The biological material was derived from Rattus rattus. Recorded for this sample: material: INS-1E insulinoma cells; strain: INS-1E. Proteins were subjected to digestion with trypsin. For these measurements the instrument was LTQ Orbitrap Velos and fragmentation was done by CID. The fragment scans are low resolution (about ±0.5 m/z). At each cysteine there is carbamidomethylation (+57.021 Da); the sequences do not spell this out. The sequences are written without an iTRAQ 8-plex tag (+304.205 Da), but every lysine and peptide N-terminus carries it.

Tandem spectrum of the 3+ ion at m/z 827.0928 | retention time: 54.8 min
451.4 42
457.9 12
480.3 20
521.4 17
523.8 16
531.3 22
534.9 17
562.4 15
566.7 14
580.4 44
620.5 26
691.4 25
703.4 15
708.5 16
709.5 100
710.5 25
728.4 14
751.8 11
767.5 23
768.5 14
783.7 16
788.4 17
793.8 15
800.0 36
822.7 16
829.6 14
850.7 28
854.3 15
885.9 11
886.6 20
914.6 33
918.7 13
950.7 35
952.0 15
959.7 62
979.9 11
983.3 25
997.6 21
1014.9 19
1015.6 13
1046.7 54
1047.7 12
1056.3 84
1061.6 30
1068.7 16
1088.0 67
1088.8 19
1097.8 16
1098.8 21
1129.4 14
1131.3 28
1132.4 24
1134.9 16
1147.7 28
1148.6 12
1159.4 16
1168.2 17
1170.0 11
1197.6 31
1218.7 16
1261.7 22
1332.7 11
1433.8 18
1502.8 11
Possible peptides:
1. SEVM(ox)FFAEATSHLEEK	very high
Mods: oxidation on M4
Monoisotopic mass: 2478.2562 Da
Mass error: +0.1 ppm
Intensity explained: 47%
Stretches of unproven order: S1-E2, A7-E8
Peaks accounted for:
ion	m/z
y1	451.4
b2	521.4
y2-H2O	562.4
y2	580.4
b3	620.5
b10-H2O^2	708.5
y3	709.5
y3+i	710.5
b4	767.5
b4+i	768.5
y11^2	783.7
y4	822.7
b12^2	829.6
b5	914.6
b14^2	950.7
y5	959.7
y6	1046.7
y6+i	1047.7
b6	1061.6
y7	1147.7
y7+i	1148.6
y8	1218.7
b8	1261.7
b9	1332.7
b10	1433.8
b11-H2O	1502.8